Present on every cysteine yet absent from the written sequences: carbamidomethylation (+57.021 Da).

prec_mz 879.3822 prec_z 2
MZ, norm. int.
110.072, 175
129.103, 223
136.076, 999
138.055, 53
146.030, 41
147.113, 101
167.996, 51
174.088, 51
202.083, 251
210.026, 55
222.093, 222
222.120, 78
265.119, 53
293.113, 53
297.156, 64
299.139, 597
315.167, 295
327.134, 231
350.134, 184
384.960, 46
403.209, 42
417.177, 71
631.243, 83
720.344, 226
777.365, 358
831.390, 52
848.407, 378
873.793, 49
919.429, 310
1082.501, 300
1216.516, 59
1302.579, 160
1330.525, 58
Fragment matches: {"403.209": "y4", "720.344": "y7 +PGY", "777.365": "y8 +G", "848.407": "y9 +A", "919.429": "y10 +A", "1082.501": "y11 +Y", "1302.579": "y13 +GY", "327.134": "b2 +YY", "831.390": "y9-NH3", "299.139": "a2", "265.119": "YE-CO internal", "293.113": "YE internal", "297.156": "AAGP internal", "350.134": "YEG internal", "136.076": "immonium Y"}
Proposed peptides:
1. YYEGYYAAGPGYGGRN (99%)
Formula: C81H104N20O25
Theoretical neutral mass: 1756.7481 Da
Precursor mass error: +1.0 ppm
Explained intensity: 67%
Backbone bonds with an ion: 8 of 15
Protein's organism: Homo sapiens
Precursor neutral mass: 1756.750 Da

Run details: Sample: Homo sapiens. Sample details: material: colon tissue; method: LC-MS/MS, Q Exactive HF. Method used for fragmentation: HCD.